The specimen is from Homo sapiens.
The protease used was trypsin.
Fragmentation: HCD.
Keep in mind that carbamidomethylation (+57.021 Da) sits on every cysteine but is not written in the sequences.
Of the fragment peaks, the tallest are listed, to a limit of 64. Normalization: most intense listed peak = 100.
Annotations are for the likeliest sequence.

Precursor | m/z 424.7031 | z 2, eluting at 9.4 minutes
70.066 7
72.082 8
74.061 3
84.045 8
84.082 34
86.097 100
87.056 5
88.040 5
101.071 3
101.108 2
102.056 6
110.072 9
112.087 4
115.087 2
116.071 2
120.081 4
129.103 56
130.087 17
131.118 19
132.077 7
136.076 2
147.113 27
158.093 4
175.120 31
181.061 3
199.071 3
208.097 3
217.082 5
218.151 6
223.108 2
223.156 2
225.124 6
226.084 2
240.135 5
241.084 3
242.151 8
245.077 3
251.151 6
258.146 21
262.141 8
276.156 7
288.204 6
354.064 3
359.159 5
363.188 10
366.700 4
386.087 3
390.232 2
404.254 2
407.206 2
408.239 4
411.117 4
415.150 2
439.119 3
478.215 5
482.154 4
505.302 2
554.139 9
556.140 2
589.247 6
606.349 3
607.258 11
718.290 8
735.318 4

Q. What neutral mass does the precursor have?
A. The expression (m/z − 1.00728) × 2 evaluates to 847.392 Da.

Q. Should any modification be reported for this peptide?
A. No reportable modification.

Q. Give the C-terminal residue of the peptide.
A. Lysine, i.e. K.

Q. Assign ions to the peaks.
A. y(1) +K (147.113), y(2) +D (262.141), y(3) +T (363.188), y(4) +D (478.215), y(5) +E (607.258), y(6) +Q (735.318), b(2) +LQ (242.151), y(1)-H2O (129.103), y(1)-NH3 (130.087), y(5)-H2O (589.247), y(6)-NH3 (718.290), y(6)-H2O++ (359.159), b(2)-NH3 (225.124), immonium T (74.061), immonium E-H2O (84.045), immonium K-NH3 (84.082), immonium L/I (86.097), immonium D (88.040), immonium Q (101.071), immonium K (101.108), immonium E (102.056)

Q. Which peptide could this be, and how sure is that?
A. LQEDTDK
Certainty: confident

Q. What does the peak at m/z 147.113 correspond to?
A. m/z 147.113 is labelled y(1), which refers to the last residue (K), charge 1+.

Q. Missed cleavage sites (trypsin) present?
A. Count: 0.